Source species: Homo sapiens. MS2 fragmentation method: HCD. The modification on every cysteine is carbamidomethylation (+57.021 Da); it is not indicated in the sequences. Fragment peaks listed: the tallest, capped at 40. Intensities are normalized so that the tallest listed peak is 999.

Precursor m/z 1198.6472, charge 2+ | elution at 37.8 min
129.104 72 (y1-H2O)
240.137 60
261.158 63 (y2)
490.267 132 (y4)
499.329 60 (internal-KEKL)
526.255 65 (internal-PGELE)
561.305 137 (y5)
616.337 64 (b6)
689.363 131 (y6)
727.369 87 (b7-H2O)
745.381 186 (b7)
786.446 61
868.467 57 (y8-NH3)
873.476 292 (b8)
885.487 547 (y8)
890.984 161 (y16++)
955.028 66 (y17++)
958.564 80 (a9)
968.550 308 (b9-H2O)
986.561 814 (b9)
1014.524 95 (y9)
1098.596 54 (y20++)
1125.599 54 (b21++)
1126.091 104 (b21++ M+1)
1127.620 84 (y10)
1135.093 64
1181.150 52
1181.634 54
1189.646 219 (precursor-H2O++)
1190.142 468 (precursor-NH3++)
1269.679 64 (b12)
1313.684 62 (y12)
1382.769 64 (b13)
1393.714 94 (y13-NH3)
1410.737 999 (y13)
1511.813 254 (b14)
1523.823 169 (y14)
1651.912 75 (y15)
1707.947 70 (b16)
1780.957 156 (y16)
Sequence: LSTGEKEKLPGELEPVQATQNK
P(correct): 99%
Not ruled out: none
Elemental formula: C103H174N28O37
Monoisotopic mass: 2395.2595 Da
Share of listed intensity explained: 96%
Bond coverage: 15 of 21
Protein match: Eukaryotic translation initiation factor 3 subunit G (EIF3G, O75821)
Residues: 188-209
Organism: Homo sapiens
Order not fixed by the main ion series: L1-S2, T3-E5, G11-E12, P15-V16, T19-Q20